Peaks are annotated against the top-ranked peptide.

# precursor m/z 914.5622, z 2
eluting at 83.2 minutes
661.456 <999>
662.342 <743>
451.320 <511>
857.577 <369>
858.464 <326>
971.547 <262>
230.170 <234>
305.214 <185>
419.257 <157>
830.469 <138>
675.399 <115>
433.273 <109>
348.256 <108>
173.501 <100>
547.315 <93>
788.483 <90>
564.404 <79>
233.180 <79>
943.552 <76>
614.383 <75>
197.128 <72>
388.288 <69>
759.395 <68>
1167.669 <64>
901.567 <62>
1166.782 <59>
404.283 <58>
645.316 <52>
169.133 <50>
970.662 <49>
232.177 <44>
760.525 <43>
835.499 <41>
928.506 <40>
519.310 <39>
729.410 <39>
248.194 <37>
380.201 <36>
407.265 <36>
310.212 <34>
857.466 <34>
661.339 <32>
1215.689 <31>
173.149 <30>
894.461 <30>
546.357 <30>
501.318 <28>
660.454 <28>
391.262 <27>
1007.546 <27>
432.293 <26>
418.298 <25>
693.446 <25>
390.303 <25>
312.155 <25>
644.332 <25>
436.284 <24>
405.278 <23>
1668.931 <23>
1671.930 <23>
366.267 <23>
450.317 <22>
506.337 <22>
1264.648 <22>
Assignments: 451.320 y1 +K(tmtpro), 564.404 y2 +L, 661.456 y3 +P, 760.525 y4 +V, 857.577 y5 +P, 970.662 y6 +I, 1166.782 y8 +PV, 419.257 b1 +(tmtpro)-N, 547.315 b2 +Q, 662.342 b3 +D, 759.395 b4 +P, 858.464 b5 +V, 971.547 b6 +I, 1167.669 b8 +PV, 644.332 b3-H2O, 645.316 b3-NH3, 391.262 a1, 830.469 a5, 943.552 a6, 169.133 internal-PV-CO, 197.128 internal-PV, 310.212 internal-PVI, 312.155 internal-DPV, 407.265 internal-PVIP, 506.337 internal-PVIPV, 305.214 cleaved tag
Peptide call: (tmtpro)-NQDPVIPVPLK(tmtpro) (prob. 99%)
Theoretical neutral mass: 1827.1115 Da; Matched intensity: 70%; Bonds covered: 10 of 10; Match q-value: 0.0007; Source protein: Microtubule-associated protein 6 (Map6, Q63560)

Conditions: The sample analysed here came from Rattus norvegicus. Recorded for this sample: material: whole brain. Digested with trypsin. Recorded with HCD fragmentation (instrument: Orbitrap Fusion).